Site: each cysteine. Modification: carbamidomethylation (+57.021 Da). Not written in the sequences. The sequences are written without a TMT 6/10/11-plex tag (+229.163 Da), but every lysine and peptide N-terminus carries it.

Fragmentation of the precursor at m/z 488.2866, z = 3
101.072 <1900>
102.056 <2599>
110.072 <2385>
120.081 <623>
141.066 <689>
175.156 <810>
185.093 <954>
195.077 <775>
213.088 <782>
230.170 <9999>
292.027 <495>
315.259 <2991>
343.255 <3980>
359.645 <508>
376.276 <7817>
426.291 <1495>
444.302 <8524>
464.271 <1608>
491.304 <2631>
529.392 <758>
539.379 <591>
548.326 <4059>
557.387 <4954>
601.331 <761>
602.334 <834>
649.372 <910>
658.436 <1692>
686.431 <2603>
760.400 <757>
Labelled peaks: 101.072 (immonium Q), 102.056 (immonium E), 230.170 (whole tag), 315.259 (a1), 343.255 (b1), 376.276 (y1), 426.291 (b2-H2O), 444.302 (b2), 491.304 (y2), 529.392 (a3), 539.379 (b3-H2O), 548.326 (y3), 557.387 (b3), 649.372 (y4), 658.436 (a4), 686.431 (b4), 760.400 (y5-NH3)
Rank 1: ITLEQTGDK
Chance of being right: 0.99
Mods: only the fixed ones | Molecular formula: C58[13C]8H113N13[15N]2O21 | Precursor mass error: -4.4 ppm | Cleavages seen: 8 of 8 | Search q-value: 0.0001

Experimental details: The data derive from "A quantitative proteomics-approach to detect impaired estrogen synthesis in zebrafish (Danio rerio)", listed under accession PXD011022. Organism: Danio rerio. Sample details: material: liver; time: 21 days exposure. Digestion was done with trypsin. Mass spectrometer: Q Exactive.